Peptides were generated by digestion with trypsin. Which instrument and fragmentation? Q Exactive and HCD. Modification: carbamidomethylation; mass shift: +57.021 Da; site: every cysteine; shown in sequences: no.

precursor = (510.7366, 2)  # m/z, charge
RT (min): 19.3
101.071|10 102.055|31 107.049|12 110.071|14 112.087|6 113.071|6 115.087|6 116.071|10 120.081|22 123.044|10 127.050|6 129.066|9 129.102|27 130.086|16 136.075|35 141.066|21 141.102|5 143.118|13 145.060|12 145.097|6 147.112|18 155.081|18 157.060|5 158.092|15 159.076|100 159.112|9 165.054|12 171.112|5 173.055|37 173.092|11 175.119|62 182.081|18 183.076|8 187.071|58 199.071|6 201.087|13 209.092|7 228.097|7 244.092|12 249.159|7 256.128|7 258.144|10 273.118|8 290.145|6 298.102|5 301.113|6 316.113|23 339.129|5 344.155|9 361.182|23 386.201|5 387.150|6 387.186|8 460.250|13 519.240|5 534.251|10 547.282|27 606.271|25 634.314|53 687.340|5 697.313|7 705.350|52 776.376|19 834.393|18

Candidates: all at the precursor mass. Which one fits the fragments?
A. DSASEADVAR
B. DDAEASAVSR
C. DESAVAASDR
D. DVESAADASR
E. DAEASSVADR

E

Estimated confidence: high
Labelled peaks: 159.076 [a2], 175.119 [y1], 187.071 [b2], 634.314 [y6], 705.350 [y7], 102.055 [immonium E], 547.282 [y5], 361.182 [y3], 316.113 [b3], 834.393 [y8], 158.092 [y1-NH3], 460.250 [y4], 201.087 [internal-AE], 143.118 [internal-VA-CO], 173.092 [internal-AE-CO], 258.144 [internal-SVA], 344.155 [y3-NH3], 183.076 [internal-AE-H2O], 273.118 [y2-NH3], 112.087 [immonium R-NH3], 387.150 [b4], 290.145 [y2], 687.340 [y7-H2O], 298.102 [b3-H2O], 171.112 [internal-VA]